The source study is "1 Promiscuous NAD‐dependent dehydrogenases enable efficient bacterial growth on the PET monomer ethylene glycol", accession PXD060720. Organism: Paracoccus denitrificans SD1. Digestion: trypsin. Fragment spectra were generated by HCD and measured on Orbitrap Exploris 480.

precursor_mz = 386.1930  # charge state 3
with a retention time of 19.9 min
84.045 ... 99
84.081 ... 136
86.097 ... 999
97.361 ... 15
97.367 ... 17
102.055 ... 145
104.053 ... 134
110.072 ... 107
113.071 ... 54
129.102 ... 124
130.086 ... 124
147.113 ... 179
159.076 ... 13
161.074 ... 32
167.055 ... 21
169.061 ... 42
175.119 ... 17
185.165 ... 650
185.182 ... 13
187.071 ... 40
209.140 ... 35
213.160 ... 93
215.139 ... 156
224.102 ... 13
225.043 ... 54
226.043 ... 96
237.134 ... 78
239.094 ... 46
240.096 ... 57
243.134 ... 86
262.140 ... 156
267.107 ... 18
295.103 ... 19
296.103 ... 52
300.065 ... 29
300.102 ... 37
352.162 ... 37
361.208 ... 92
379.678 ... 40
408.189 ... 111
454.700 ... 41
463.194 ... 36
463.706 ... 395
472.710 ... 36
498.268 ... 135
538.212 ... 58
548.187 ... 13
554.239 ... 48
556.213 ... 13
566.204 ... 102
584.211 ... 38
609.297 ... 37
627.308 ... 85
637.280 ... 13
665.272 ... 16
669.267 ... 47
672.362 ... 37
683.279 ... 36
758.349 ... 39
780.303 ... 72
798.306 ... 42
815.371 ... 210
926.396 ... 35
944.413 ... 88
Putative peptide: VIEGMEHVDK
Reliability: near certain, 99%
Other contenders: -
Cleavages seen: 8 of 9
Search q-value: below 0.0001
Source protein: Peptidyl-prolyl cis-trans isomerase (Pden_1917, A1B3B7)
Location: 137-146
Precursor neutral mass: 1155.557 Da
Peak assignments: 84.045: Imm-E-H2O | 84.081: Imm-K-NH3 | 86.097: Imm-L/I | 102.055: Imm-E | 104.053: Imm-M | 110.072: Imm-H | 129.102: y1-H2O | 130.086: y1-NH3 | 147.113: y1 | 159.076: int EG-CO | 169.061: int EG-H2O | 185.165: a2 | 187.071: int EG | 209.140: int HV-CO | 213.160: b2 | 215.139: int IE-CO | 237.134: int HV | 243.134: int IE | 262.140: y2 | 267.107: int EH | 352.162: int HVD | 361.208: y3 | 379.678: y6++ | 408.189: y7++ | 463.706: y8-H2O++ | 472.710: y8++ | 498.268: y4 | 609.297: y5-H2O | 627.308: y5 | 758.349: y6 | 815.371: y7 | 926.396: y8-H2O | 944.413: y8